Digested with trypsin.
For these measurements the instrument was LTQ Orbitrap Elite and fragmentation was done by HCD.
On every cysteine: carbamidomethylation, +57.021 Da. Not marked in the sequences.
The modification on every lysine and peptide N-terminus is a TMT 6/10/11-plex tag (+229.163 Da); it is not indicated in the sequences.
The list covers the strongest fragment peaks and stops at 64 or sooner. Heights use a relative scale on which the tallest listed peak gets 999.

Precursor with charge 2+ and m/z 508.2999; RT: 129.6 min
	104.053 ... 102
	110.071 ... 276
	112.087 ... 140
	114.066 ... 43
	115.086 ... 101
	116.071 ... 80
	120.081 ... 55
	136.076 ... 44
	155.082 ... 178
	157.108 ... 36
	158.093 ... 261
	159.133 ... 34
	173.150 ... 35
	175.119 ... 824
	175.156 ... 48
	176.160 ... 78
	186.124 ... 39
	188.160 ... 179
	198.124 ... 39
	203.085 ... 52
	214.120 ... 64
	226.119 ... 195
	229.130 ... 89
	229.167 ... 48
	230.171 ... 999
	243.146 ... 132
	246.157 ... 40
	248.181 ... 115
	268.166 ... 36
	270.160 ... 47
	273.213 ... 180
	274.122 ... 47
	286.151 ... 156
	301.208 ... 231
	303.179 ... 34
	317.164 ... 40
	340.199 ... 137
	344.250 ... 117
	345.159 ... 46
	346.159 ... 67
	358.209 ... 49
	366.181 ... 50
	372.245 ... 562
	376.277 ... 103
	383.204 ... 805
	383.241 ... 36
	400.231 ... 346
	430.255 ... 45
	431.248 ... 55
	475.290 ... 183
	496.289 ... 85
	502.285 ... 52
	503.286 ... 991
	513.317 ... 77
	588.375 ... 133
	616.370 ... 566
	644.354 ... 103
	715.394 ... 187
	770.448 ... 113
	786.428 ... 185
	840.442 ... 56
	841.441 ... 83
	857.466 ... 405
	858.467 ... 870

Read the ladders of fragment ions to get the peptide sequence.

Precursor (2+) at m/z 508.2999: neutral mass 1014.585 Da.

The y ions, taken from the C-terminus, build up from water plus a proton (19.018):
y1 175.119: +156.101 = R
y2 246.157: +71.038 = A
y3 303.179: +57.022 = G
y4 400.231: +97.052 = P
y5 513.317: +113.086 = L/I
y6 644.354: +131.037 = M
y7 715.394: +71.040 = A
Remainder from the last y ion to MH+: 300.20 = A with the terminal +229.16

b series | from N-terminus | start H+ (1.007):
b1 301.208: +300.201 = A with the terminal +229.16
b2 372.245: +71.037 = A
b3 503.286: +131.041 = M
b4 616.370: +113.084 = L/I
b6 770.448: +154.078 = possibly G + P
The last b ion falls 227.13 short of MH+ minus water, which corresponds to possibly A + R, or L/I + N, or Q + V

The assignment is AAMLPGAR, and calculation gives its mass as 1014.585 Da. The steps do not tell L from I, so the letters chosen there are not shown by the ladders.

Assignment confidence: 99%
What each peak is:
| m/z | ion |
|---|---|
| 104.05 | imm M |
| 112.09 | imm R-NH3 |
| 155.08 | int PG |
| 157.11 | y1-H2O |
| 158.09 | y1-NH3 |
| 175.12 | y1 |
| 203.09 | int AM |
| 226.12 | int PGA |
| 229.13 | y2-NH3 |
| 230.17 | tag ion |
| 246.16 | y2 |
| 268.17 | int LPG |
| 273.21 | a1 |
| 286.15 | y3-NH3 |
| 301.21 | b1 |
| 303.18 | y3 |
| 344.25 | a2 |
| 372.25 | b2 |
| 383.20 | y4-NH3 |
| 400.23 | y4 |
| 475.29 | a3 |
| 496.29 | y5-NH3 |
| 503.29 | b3 |
| 513.32 | y5 |
| 588.38 | a4 |
| 616.37 | b4 |
| 644.35 | y6 |
| 715.39 | y7 |
| 770.45 | b6 |